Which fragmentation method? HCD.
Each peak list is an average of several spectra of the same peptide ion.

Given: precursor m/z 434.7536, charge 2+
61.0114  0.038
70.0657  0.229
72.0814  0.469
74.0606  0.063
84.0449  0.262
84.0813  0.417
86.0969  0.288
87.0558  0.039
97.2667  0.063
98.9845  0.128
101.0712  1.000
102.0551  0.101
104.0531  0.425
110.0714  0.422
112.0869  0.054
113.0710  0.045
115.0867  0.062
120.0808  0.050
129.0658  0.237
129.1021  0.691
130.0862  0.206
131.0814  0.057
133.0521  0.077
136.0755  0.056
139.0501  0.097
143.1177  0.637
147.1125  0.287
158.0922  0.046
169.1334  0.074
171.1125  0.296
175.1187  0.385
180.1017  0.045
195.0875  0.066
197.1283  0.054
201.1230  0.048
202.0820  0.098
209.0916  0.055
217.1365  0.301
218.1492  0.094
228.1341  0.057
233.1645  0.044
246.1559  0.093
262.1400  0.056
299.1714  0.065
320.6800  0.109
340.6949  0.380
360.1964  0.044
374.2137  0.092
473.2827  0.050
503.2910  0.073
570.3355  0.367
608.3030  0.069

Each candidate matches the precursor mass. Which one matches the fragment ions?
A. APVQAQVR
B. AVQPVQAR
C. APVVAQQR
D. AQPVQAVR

Answer B: AVQPVQAR.

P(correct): 0.99
Fragment assignments:
101.0712 imm(Q)
143.1177 a2
72.0814 imm(V)
175.1187 y1
570.3355 y5
171.1125 b2
84.0449 imm(Q-NH3)
70.0657 imm(P)
246.1559 y2
374.2137 y3
299.1714 b3
112.0869 imm(R-NH3)
473.2827 y4
158.0922 y1-NH3